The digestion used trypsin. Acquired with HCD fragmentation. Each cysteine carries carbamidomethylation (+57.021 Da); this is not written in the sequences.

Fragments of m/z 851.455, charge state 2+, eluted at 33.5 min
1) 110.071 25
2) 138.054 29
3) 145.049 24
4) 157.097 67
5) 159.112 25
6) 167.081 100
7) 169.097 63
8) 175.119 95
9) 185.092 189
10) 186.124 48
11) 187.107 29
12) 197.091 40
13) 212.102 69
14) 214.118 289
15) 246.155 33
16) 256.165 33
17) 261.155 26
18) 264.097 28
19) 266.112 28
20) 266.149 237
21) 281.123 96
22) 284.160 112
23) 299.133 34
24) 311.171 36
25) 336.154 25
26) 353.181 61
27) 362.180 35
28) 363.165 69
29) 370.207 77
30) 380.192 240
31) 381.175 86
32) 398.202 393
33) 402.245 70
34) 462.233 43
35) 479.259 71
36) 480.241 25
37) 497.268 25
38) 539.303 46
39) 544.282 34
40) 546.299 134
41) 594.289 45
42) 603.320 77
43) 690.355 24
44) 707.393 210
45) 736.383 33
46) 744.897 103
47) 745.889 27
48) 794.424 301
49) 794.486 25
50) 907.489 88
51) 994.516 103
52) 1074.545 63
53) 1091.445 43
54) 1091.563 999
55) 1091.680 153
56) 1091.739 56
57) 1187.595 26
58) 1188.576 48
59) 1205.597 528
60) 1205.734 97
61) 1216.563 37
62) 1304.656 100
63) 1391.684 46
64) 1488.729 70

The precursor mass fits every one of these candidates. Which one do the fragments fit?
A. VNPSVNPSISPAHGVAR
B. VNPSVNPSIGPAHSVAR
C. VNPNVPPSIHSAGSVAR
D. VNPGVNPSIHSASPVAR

A, that is, VNPSVNPSISPAHGVAR. A count of matched b and y ions gives 13 for A, 10 for B, 5 for C and 5 for D.

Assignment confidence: confident, 99%
Ions assigned: imm. H 110.071; y1+ 175.119; a2+ 186.124; b2-NH3+ 197.091; b2+ 214.118; y2+ 246.155; PSV-H2O internal 266.149; NPS-H2O internal 281.123; PSV internal 284.160; NPS internal 299.133; b3+ 311.171; a4+ 370.207; b4-H2O+ 380.192; b4-NH3+ 381.175; b4+ 398.202; y4+ 402.245; b5-H2O+ 479.259; b5-NH3+ 480.241; b5+ 497.268; y5+ 539.303; y11++ 546.299; b6-NH3+ 594.289; y12++ 603.320; b7-H2O+ 690.355; y7+ 707.393; y15-NH3++ 736.383; y15++ 744.897; y8+ 794.424; b11-H2O+ 1074.545